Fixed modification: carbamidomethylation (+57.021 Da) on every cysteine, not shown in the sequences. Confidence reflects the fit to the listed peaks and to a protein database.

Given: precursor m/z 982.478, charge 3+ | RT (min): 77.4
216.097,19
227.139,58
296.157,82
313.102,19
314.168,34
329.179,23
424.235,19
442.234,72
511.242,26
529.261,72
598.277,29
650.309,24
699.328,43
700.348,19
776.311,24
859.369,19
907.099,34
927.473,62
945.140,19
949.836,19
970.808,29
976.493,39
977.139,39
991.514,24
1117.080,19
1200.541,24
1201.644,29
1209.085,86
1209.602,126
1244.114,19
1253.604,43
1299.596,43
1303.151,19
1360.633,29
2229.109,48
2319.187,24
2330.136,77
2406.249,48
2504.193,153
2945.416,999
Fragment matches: 976.493 (y8); 1299.596 (y11); 650.309 (y11++); 927.473 (y17++); 991.514 (y18++); 2229.109 (y20); 2330.136 (y21); 1209.085 (y22++); 2504.193 (y23); 907.099 (y25+++); 227.139 (b2); 314.168 (b3); 442.234 (b4); 529.261 (b5); 1201.644 (y11-H3PO4); 2319.187 (y22-H3PO4); 2406.249 (y23-H3PO4); 296.157 (b3-H2O); 511.242 (b5-H2O); 598.277 (b6-H2O); 699.328 (b7-H2O); 859.369 (b8-H2O); 949.836 (precursor-H3PO4+++); 2945.416 (precursor); 216.097 (internal-SQ); 329.179 (internal-LSQ)
Suggested sequence: [+42.0106]-ALSQSSTCSQVSGLVVHADLARPQS[+79.9663]PK 90%
Formula: C120H202N37O45PS | Bond coverage: 10 of 26 | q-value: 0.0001 | Neutral mass: 2944.412 Da

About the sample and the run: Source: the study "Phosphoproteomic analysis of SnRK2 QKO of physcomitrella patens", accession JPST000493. Recorded for this sample: organism: Physcomitrella patens. Protease used: trypsin. MS used: TripleTOF 5600.